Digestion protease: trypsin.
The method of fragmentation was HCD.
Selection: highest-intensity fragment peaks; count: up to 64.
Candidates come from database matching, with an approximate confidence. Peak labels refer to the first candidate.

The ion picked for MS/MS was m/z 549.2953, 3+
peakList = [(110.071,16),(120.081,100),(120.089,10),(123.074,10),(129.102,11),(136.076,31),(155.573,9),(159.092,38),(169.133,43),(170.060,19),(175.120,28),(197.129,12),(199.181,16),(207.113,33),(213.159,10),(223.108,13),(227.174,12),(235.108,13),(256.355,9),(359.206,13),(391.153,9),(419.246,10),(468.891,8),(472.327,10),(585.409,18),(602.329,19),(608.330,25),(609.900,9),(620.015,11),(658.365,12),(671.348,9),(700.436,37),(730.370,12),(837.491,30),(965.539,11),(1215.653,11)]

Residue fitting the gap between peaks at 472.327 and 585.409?
Gap of 113.082 observed, consistent with residue mass 113.084 for leucine or isoleucine (L/I).

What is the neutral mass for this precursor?
In daltons, 1644.864, from (m/z − 1.00728) × 3.

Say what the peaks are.
y1 at 175.120, y4 at 472.327, y5 at 585.409, y6 at 700.436, y7 at 837.491, y7++ at 419.246, y10 at 1215.653, y10++ at 608.330, b2 at 235.108, a2 at 207.113, int. PV-CO at 169.133, int. PV at 197.129, int. LL-CO at 199.181, int. LL at 227.174, imm. H at 110.071, imm. F at 120.081, imm. Y at 136.076

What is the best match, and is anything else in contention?
FSPVSYQHDLALLR [high]

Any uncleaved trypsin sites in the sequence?
The peptide contains none.

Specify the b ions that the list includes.
b2.

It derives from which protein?
Coagulation factor XII (F12, P00748), residues 453 to 466.